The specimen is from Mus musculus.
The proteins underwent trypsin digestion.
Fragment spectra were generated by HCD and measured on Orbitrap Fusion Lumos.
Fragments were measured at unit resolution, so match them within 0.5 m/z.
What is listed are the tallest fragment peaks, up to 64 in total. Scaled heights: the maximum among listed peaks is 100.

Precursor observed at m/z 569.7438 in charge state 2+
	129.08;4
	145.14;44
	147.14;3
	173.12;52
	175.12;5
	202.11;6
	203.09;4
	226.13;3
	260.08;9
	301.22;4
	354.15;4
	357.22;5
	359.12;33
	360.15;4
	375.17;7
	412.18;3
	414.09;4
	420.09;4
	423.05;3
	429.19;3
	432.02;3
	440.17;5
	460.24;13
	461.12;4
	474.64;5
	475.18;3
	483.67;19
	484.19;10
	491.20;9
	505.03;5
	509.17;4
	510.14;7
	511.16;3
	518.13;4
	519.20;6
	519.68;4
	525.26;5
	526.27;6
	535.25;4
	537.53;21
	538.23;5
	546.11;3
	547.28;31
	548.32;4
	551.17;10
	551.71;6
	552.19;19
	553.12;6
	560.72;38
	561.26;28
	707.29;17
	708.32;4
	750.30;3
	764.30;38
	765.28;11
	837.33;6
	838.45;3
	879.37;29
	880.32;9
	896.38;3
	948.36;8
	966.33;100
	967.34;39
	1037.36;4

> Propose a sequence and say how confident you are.
1) TASDGC[+57.0215]STPSR [secure]

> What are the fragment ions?
175.12 is y1+, 359.12 is y3+, 460.24 is y4+, 547.28 is y5+, 707.29 is y6+, 354.15 is y6++, 764.30 is y7+, 879.37 is y8+, 440.17 is y8++, 966.33 is y9+, 483.67 is y9++, 1037.36 is y10+, 519.20 is y10++, 173.12 is b2+, 260.08 is b3+, 375.17 is b4+, 948.36 is y9-H2O+, 357.22 is b4-H2O+, 414.09 is b5-H2O+, 145.14 is a2+, 560.72 is precursor-H2O++, 360.15 is y3+ isotope, 461.12 is y4+ isotope, 548.32 is y5+ isotope, 708.32 is y6+ isotope, 765.28 is y7+ isotope, 880.32 is y8+ isotope, 967.34 is y9+ isotope

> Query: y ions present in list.
y1, y3, y4, y5, y6, y7, y8, y9 and y10.

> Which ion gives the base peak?
m/z 966.33 is labelled y9+, which refers to the last 9 residues (SDGCSTPSR), charge 1+.

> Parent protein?
TP53-binding protein 1 (Tp53bp1, P70399), residues 316 to 326 (shared; other genes: 1).

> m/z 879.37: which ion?
The identity of the m/z 879.37 peak is y8+: the last 8 residues (DGCSTPSR), charge 1+.